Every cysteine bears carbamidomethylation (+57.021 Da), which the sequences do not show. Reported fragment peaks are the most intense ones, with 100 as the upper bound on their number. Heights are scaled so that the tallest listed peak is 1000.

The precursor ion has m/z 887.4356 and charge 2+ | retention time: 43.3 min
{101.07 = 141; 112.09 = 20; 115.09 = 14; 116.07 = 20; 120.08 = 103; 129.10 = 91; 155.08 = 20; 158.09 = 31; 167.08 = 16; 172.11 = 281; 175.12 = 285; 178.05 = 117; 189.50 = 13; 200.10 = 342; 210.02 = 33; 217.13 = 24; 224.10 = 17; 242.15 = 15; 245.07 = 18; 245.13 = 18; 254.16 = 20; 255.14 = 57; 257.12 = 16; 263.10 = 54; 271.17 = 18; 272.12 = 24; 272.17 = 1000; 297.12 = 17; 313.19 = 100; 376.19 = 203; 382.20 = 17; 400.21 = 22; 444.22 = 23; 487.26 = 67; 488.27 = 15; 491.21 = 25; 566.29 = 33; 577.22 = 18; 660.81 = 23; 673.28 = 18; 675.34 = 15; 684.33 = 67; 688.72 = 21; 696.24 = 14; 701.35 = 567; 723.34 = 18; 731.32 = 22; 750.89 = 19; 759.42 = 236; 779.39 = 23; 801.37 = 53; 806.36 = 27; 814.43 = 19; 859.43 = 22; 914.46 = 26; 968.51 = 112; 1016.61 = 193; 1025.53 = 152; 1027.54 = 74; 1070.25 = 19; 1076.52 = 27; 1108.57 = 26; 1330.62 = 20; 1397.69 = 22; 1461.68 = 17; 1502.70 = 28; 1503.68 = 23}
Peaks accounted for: y1 at 175.12, y2 at 272.17, y4 at 444.22, y6 at 673.28, y7 at 801.37, y8 at 914.46, y9 at 1027.54, b2 at 263.10, b5 at 577.22, b14 at 1502.70, y1-17 at 158.09, y2-18 at 254.16, y2-17 at 255.14, int(AAV) at 242.15, int(NAA) at 257.12, immonium R-17 at 112.09, immonium F at 120.08
Peptide: FDENAAVILKNDGDPR (prob. 99%)
Mods: none; Formula: C76H120N22O27; Theoretical neutral mass: 1772.8693 Da; Precursor mass error: -7.1 ppm; Share of listed intensity explained: 35%; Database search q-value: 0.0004; Taxon: Streptomyces coelicolor

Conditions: The sample was prepared from Streptomyces coelicolor A3(2). Experimental condition: strain: A3(2); material: 70S ribosome fraction; genotype: wblC deletion mutant; treatment: tetracycline; dose: 0.25 µg/ml; time: 2 h. The peptides come from proteins digested with trypsin. Instrument: Q Exactive (fragmentation by HCD).